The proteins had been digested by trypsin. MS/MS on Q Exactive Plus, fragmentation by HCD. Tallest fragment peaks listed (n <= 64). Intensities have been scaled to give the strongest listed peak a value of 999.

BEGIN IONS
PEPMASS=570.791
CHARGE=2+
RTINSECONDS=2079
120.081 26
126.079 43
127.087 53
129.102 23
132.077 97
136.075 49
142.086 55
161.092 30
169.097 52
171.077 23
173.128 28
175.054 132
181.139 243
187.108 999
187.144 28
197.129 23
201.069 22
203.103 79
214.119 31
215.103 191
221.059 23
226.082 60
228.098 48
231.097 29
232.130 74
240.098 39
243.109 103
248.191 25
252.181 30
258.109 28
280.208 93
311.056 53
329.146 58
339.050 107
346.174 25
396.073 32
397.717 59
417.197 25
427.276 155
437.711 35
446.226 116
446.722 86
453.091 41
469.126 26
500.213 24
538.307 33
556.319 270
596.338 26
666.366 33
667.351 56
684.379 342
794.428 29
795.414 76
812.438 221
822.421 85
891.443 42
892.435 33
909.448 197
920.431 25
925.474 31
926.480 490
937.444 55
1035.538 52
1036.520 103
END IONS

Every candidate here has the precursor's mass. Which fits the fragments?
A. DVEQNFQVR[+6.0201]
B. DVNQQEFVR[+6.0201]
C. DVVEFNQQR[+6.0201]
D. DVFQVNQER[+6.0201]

B, i.e. DVNQQEFVR[+6.0201]. Matched b and y ion counts: 4 for A, 9 for B, 3 for C and 3 for D.

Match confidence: confident
Ions assigned:
| m/z | ion |
|---|---|
| 181.139 | y1+ |
| 280.208 | y2+ |
| 427.276 | y3+ |
| 556.319 | y4+ |
| 684.379 | y5+ |
| 812.438 | y6+ |
| 926.480 | y7+ |
| 215.103 | b2+ |
| 329.146 | b3+ |
| 538.307 | y4-H2O+ |
| 666.366 | y5-H2O+ |
| 667.351 | y5-NH3+ |
| 794.428 | y6-H2O+ |
| 795.414 | y6-NH3+ |
| 397.717 | y6-H2O++ |
| 909.448 | y7-NH3+ |
| 187.108 | a2+ |
| 214.119 | int. VN |
| 240.098 | int. QE-H2O |
| 243.109 | int. NQ |
| 258.109 | int. QE |
| 500.213 | int. NQQE |
| 120.081 | imm(F) |